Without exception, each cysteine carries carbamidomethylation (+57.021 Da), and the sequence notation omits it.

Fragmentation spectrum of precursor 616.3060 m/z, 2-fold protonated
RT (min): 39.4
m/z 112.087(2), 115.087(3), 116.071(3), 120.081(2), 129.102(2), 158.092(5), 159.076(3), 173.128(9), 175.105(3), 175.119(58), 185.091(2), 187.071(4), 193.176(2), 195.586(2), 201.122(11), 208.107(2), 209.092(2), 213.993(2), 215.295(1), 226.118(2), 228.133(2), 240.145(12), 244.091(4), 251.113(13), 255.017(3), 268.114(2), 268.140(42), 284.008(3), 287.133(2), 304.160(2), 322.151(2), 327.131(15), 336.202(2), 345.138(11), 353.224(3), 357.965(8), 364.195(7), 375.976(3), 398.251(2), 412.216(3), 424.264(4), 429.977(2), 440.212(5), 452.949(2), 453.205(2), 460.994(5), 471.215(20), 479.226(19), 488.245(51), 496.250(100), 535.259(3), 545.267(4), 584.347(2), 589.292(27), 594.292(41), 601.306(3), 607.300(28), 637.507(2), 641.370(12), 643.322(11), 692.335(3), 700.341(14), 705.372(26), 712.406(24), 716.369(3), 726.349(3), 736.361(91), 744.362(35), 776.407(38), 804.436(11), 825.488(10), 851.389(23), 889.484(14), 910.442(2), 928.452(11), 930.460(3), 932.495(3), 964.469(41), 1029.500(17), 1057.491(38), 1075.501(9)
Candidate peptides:
- (-17.03)-QRIDFTPSER (prob. 99%)
Elemental formula: C53H82N16O18
Calculated monoisotopic mass: 1230.5993 Da
Mass error: -1.5 ppm
Bonds covered: 7 of 9
Species: Homo sapiens
Measured neutral mass: 1230.597 Da
Residues whose order the peaks leave open: Q1-R2, P7-S8
Fragment matches:
mz,ion
175.12,y1
304.16,y2
488.25,y4
589.29,y5
736.36,y6
851.39,y7
964.47,y8
268.14,b2
496.25,b4
643.32,b5
744.36,b6
928.45,b8
1057.49,b9
158.09,y1-NH3
287.13,y2-NH3
471.22,y4-NH3
251.11,b2-NH3
364.20,b3-NH3
479.23,b4-NH3
726.35,b6-H2O
910.44,b8-H2O
240.15,a2
353.22,a3
716.37,a6
1029.50,a9
607.30,p-H2O++
185.09,internal-PS
112.09,immonium R-NH3
120.08,immonium F

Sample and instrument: Organism: Homo sapiens. The proteins were cleaved with trypsin. Fragmentation mode: HCD.